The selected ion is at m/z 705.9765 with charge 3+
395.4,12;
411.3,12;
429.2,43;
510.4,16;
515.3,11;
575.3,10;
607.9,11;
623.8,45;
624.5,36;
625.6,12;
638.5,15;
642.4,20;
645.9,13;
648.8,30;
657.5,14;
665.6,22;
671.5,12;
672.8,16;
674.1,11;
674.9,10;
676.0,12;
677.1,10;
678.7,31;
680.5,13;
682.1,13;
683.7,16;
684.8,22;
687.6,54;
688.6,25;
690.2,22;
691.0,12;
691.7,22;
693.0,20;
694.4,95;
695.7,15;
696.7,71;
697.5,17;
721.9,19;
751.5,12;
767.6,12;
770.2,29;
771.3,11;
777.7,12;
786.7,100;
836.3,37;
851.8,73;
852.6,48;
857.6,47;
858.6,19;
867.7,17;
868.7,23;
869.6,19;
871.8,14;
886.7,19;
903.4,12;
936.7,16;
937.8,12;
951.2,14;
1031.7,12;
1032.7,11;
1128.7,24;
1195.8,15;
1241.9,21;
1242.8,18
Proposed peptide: QSETVELDDEIPM(+15.99)GDEHR, probable
Molecular formula: C85H134N24O37S | Theoretical neutral mass: 2114.9062 Da | Error: +0.7 ppm | Intensity explained: 25% | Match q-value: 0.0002 | Source protein: 26S proteasome non-ATPase regulatory subunit 2 homolog (SELMODRAFT_271706, D8SM49) | Position in protein: 289-306 | Species: Selaginella moellendorffii | Precursor neutral mass: 2114.908 Da | Residues the ladder does not order: Q1-S2, D9-I11, M13-R18
Peaks accounted for:
y7	857.6
y10++	607.9
y11++	665.6
y12++	721.9
y13++	786.7
y14++	836.3
y15++	886.7
y16++	951.2
b6	674.1
b12++	678.7
y7++ or b4-NH3	429.2
y7 isotope	858.6

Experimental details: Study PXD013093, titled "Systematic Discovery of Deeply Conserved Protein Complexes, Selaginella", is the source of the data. The sample derives from Selaginella moellendorffii. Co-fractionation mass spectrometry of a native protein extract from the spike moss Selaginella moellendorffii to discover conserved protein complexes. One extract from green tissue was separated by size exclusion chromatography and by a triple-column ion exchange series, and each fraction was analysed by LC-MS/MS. Sample details: run type: fraction series; material: green tissue; extract: native protein extract, size exclusion chromatography; fraction: SEC fraction 12. The digest was prepared with trypsin. The experiment used Orbitrap Fusion Lumos as its mass spectrometer. The fragment scans are low resolution (about ±0.5 m/z).